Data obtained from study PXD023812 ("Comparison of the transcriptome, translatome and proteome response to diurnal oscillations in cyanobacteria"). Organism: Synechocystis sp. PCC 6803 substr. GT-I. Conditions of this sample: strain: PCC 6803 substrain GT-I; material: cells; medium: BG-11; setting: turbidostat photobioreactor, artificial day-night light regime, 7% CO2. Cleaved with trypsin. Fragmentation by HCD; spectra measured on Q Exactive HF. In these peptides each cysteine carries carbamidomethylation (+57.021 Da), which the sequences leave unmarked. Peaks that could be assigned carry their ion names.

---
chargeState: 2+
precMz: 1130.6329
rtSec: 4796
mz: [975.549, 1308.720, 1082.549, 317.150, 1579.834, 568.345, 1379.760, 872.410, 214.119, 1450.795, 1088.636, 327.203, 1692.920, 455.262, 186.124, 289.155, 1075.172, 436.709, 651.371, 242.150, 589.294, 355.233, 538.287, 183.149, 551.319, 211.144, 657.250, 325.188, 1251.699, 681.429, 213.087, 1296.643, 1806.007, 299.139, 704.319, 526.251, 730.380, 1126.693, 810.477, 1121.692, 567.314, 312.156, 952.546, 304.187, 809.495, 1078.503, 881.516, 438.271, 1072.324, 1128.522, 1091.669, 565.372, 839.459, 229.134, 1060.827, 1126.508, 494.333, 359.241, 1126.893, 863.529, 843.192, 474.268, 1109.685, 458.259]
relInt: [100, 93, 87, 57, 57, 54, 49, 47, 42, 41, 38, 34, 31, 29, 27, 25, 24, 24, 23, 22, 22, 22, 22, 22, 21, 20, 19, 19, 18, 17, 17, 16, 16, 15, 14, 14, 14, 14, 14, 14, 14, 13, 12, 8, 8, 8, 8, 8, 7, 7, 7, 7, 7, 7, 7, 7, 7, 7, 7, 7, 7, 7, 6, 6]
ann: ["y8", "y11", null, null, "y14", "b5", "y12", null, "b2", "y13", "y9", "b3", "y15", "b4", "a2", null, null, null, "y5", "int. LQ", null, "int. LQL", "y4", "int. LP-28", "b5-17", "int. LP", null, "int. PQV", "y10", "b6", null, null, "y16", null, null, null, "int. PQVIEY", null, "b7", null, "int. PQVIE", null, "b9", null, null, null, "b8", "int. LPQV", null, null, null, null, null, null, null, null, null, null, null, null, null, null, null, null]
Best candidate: NVLQLIEAAGYLPQVIEYVK, probability 99%
Modified residues: none | Theoretical neutral mass: 2259.2515 Da | Error: -0.1 ppm | Backbone bonds with an ion: 13 of 19 | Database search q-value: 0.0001 | Neutral mass: 2259.251 Da | Order taken from the database: N1-V2, P13-V15, E17-K20